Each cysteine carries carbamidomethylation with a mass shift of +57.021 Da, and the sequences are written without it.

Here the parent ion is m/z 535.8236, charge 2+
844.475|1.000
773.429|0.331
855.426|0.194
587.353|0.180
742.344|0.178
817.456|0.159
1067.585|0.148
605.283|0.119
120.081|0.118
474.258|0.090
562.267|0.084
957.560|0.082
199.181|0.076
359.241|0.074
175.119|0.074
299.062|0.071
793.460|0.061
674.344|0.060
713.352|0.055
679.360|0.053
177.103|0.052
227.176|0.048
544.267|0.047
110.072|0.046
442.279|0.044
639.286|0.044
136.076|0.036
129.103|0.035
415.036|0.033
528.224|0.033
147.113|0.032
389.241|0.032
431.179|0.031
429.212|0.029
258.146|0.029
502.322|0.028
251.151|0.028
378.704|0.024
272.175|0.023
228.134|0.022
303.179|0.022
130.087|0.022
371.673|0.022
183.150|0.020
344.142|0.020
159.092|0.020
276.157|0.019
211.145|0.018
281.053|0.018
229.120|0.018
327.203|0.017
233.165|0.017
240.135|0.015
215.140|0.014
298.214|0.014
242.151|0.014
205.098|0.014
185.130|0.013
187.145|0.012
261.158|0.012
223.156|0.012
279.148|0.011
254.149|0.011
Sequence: LLAWLDAIR (confidence 0.99)
Modified residues: none
Formula: C51H83N13O12
Calculated monoisotopic mass: 1069.6284 Da
Mass error: +3.9 ppm
Explained intensity: 46%
Backbone bonds with an ion: 6 of 8
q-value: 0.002
From protein: Proteasome activator Blm10 mid region domain-containing protein (BN1205_102980, B9QJE8)
Organism: Toxoplasma gondii
Order not shown by the fragments: L5-D6, A7-I8
Peak identities:
844.475|1.000 (y7)
773.429|0.331 (y6)
855.426|0.194 (unassigned)
587.353|0.180 (y5)
742.344|0.178 (unassigned)
817.456|0.159 (unassigned)
1067.585|0.148 (unassigned)
605.283|0.119 (unassigned)
120.081|0.118 (unassigned)
474.258|0.090 (unassigned)
562.267|0.084 (unassigned)
957.560|0.082 (y8)
199.181|0.076 (a2)
359.241|0.074 (y3)
175.119|0.074 (y1)
299.062|0.071 (unassigned)
793.460|0.061 (unassigned)
674.344|0.060 (unassigned)
713.352|0.055 (unassigned)
679.360|0.053 (unassigned)
177.103|0.052 (unassigned)
227.176|0.048 (b2)
544.267|0.047 (unassigned)
110.072|0.046 (unassigned)
442.279|0.044 (unassigned)
639.286|0.044 (unassigned)
136.076|0.036 (unassigned)
129.103|0.035 (unassigned)
415.036|0.033 (unassigned)
528.224|0.033 (unassigned)
147.113|0.032 (unassigned)
389.241|0.032 (unassigned)
431.179|0.031 (unassigned)
429.212|0.029 (unassigned)
258.146|0.029 (unassigned)
502.322|0.028 (unassigned)
251.151|0.028 (unassigned)
378.704|0.024 (y6-17(2+))
272.175|0.023 (unassigned)
228.134|0.022 (unassigned)
303.179|0.022 (unassigned)
130.087|0.022 (unassigned)
371.673|0.022 (unassigned)
183.150|0.020 (unassigned)
344.142|0.020 (unassigned)
159.092|0.020 (imm W)
276.157|0.019 (unassigned)
211.145|0.018 (unassigned)
281.053|0.018 (unassigned)
229.120|0.018 (y4-17(2+))
327.203|0.017 (unassigned)
233.165|0.017 (unassigned)
240.135|0.015 (unassigned)
215.140|0.014 (unassigned)
298.214|0.014 (b3)
242.151|0.014 (unassigned)
205.098|0.014 (unassigned)
185.130|0.013 (LA internal)
187.145|0.012 (unassigned)
261.158|0.012 (unassigned)
223.156|0.012 (unassigned)
279.148|0.011 (unassigned)
254.149|0.011 (unassigned)

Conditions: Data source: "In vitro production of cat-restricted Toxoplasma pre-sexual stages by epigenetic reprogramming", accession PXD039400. Species in the dataset: Homo sapiens and Toxoplasma gondii RH. Sample details: strain: RH AP2XII-1 mAID / AP2XI-2 mAID; material: infected human foreskin fibroblast cells; genotype: AP2XII-1 and AP2XI-2 conditional double knockdown (auxin-inducible degron); treatment: indole-3-acetic acid (AP2 depletion); time: 48 h; medium: DMEM with 10% fetal bovine serum. Protease used: trypsin. The experiment used Q Exactive HF as its mass spectrometer.